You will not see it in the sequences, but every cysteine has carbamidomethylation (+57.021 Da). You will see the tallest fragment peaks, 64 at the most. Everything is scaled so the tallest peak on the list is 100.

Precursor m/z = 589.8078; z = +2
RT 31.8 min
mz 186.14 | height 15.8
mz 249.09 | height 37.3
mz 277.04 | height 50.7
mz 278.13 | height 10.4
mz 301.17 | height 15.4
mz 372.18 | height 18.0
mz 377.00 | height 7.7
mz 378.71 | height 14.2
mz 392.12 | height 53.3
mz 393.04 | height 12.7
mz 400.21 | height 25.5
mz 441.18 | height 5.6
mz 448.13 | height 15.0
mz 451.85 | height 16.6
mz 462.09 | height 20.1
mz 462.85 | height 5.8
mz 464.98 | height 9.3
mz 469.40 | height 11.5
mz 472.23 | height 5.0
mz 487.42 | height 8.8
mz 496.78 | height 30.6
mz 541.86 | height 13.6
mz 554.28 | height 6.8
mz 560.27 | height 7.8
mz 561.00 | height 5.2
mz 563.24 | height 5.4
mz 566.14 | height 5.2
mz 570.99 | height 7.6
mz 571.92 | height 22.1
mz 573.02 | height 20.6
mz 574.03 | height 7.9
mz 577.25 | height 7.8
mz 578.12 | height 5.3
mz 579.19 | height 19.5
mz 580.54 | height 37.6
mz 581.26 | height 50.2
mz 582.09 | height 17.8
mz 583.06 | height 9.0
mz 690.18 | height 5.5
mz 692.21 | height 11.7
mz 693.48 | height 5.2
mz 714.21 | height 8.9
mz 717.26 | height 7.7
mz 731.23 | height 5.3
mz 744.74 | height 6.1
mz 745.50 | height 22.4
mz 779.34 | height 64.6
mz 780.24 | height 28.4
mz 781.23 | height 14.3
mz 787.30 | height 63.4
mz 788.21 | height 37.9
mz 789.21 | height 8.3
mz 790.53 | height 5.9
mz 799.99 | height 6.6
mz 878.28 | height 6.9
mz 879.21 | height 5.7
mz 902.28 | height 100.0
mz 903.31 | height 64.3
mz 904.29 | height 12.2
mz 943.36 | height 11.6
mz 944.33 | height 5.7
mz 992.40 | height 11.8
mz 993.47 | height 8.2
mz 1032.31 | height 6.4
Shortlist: {"VSNVSLMATEK": "99%"}
PTMs: none | Precursor error: -0.2 ppm | Matched intensity: 27% | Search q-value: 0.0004
Peak labels: 779.34 [y(7)] | 580.54 [parent-18^2] | 496.78 [y(9)^2] | 780.24 [y(7)+i] | 400.21 [b(4)] | 579.19 [y(5)] | 372.18 [a(4)] | 301.17 [b(3)] | 448.13 [y(4)] | 992.40 [y(9)] | 692.21 [y(6)] | 714.21 [b(7)-17] | 993.47 [y(9)+i] | 377.00 [y(3)] | 878.28 [y(8)] | 1032.31 [b(10)] | 731.23 [b(7)]

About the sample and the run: Enzymatic digestion was performed using trypsin. Method used for fragmentation: CID. Fragments were measured at unit resolution, so match them within 0.5 m/z.